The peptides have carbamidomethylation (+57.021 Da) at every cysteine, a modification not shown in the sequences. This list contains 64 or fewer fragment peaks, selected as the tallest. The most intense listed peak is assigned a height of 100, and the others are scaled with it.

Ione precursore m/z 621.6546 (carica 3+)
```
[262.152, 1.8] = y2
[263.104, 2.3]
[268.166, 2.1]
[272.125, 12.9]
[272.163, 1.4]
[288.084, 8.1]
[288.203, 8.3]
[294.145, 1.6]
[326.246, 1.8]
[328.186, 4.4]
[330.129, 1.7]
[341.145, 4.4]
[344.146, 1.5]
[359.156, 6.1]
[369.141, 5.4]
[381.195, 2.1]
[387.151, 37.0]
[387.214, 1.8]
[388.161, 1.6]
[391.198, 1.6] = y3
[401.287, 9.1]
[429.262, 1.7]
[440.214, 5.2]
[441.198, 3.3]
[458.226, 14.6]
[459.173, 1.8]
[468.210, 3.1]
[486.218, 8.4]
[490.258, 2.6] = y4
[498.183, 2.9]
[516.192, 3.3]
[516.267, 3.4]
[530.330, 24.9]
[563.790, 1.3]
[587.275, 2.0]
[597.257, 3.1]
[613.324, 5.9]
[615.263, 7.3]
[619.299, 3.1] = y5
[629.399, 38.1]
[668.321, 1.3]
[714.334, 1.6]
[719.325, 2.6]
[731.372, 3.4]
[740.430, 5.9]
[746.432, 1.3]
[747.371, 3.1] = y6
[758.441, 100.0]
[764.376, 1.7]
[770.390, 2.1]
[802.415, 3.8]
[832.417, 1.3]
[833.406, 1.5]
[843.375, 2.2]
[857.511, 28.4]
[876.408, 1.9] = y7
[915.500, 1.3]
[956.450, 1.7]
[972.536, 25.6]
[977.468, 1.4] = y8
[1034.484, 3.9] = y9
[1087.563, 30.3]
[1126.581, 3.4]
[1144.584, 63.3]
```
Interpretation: VSPAVVYIGTEQEVESR, highly likely, 90%
Formula: C81H131N21O29; Precursor error: -0.1 ppm; Matched intensity: 4%; Bond coverage: 8 of 16; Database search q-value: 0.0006; Precursor neutral mass: 1861.942 Da; Stretches of unproven order: V1-I8, S16-R17
Likely interfering peptide: VGDDVEVEILR (2+, m/z 622.33): b3 272.125, y2 288.203, b4 387.151, y3 401.287, y4 530.330, b6 615.263, y5 629.399, b7 714.334, y6 758.441, b8 843.375, y7 857.511, y8 972.536, y9 1087.563, y10 1144.584

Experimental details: In terms of species, the sample is from Myxococcus xanthus DK 1622. The study asks how the phosphorylated single-domain response regulator EpsW activates exopolysaccharide biosynthesis in Myxococcus xanthus. It compares whole-cell proteomes of an epsW deletion mutant and wild type, and uses MiniTurbo proximity labelling (mTurbo-EpsW versus an sfGFP-mTurbo control) in wild type, difE and difD difG mutant backgrounds to find EpsW interaction partners. Sample conditions: strain: DK1622 background; material: cells. The digesting enzyme was trypsin. Instrument and fragmentation method: Orbitrap Exploris 480, HCD.